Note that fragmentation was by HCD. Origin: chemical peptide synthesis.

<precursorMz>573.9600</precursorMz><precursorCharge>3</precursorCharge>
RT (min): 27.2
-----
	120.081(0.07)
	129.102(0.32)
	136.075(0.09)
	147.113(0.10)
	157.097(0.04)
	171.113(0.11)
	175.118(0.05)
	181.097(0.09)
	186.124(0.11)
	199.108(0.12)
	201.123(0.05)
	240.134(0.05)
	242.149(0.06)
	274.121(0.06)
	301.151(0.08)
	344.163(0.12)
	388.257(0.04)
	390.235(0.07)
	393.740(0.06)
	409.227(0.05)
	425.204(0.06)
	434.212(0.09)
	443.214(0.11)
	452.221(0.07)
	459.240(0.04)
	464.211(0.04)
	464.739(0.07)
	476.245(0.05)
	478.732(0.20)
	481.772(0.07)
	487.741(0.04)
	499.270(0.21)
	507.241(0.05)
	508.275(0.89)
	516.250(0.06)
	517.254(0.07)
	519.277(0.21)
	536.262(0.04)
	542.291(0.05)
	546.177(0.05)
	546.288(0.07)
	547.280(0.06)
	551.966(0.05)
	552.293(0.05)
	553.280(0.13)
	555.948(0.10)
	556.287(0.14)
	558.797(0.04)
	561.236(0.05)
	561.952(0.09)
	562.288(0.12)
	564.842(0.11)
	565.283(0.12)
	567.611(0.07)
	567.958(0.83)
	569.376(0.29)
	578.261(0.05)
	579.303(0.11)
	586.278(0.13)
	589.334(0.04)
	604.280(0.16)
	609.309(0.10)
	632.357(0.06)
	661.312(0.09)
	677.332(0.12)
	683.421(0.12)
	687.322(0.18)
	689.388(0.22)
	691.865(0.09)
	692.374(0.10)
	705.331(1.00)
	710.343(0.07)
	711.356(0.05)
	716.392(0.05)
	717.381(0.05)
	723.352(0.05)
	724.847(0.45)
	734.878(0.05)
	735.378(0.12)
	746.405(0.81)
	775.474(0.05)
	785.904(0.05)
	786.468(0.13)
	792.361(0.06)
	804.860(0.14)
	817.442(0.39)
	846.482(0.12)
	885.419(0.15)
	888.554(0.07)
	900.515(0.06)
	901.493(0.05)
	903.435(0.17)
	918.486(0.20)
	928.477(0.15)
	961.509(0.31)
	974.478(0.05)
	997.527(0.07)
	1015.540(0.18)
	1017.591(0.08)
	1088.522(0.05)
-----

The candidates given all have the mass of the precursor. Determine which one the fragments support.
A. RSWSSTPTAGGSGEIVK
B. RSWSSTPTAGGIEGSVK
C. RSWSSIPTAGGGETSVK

Pick B, RSWSSTPTAGGIEGSVK. The b and y ions that match come to 19 for A, 21 for B and 5 for C.

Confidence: almost certain, 99%
Peaks accounted for:
y1-H2O	129.102
y1	147.113
internal-GI	171.113
internal-TP-H2O	181.097
internal-TP	199.108
internal-SW	274.121
b6-H2O 2+	344.163
y4	390.235
y9 2+	409.227
b8-H2O 2+	443.214
b8 2+	452.221
b9-H2O 2+	478.732
b9 2+	487.741
y11-H2O 2+	499.270
b10-H2O 2+	507.241
y11 2+	508.275
b10 2+	516.250
b4	517.254
y5	519.277
y12 2+	558.797
prec-H2O 3+	567.958
b5-H2O	586.278
b5	604.280
y6	632.357
a6	677.332
b6-H2O	687.322
y7	689.388
b6	705.331
y8	746.405
y9	817.442
b8-H2O	885.419
b8	903.435
y10	918.486
b9	974.478
y11-H2O	997.527
y11	1015.540
b11	1088.522